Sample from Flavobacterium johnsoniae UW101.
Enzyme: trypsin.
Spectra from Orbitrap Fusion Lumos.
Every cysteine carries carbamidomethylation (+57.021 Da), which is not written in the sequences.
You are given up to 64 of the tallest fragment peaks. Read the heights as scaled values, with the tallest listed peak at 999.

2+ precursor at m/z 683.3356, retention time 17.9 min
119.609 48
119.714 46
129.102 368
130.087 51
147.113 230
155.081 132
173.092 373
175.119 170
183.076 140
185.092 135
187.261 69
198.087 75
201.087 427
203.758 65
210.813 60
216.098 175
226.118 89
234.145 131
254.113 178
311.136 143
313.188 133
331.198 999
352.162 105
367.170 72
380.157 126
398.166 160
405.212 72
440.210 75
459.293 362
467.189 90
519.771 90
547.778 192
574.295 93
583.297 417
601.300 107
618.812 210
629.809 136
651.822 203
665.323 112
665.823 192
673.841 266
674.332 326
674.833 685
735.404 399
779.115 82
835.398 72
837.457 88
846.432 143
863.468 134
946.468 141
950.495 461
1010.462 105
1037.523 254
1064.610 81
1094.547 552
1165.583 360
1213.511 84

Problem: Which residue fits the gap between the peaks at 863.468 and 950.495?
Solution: The gap is 87.027, which matches serine (S), residue mass 87.032.

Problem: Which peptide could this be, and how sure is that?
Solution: EAAGSSQFEKPSK
Probability: 0.99

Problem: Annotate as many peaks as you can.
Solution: 129.102 (y1-H2O), 130.087 (y1-NH3), 147.113 (y1), 173.092 (a2), 183.076 (b2-H2O), 185.092 (internal-PS), 198.087 (internal-SQ-H2O), 201.087 (b2), 216.098 (internal-SQ), 234.145 (y2), 254.113 (b3-H2O), 311.136 (b4-H2O), 313.188 (y3-H2O), 331.198 (y3), 398.166 (b5-H2O), 405.212 (internal-FEK), 459.293 (y4), 547.778 (y10++), 574.295 (y11-H2O++), 583.297 (y11++), 618.812 (y12++), 674.332 (p-H2O++), 735.404 (y6), 846.432 (y7-NH3), 863.468 (y7), 950.495 (y8), 1037.523 (y9), 1094.547 (y10), 1165.583 (y11)

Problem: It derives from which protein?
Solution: Secretion system C-terminal sorting domain-containing protein (Fjoh_3296, A5FEQ3), residues 341 to 353.

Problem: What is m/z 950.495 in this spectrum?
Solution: The m/z 950.495 peak is y8, meaning the last 8 residues (SQFEKPSK), charge 1+.

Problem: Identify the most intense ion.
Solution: m/z 331.198 is assigned as y3, that is, the last 3 residues (PSK), charge 1+.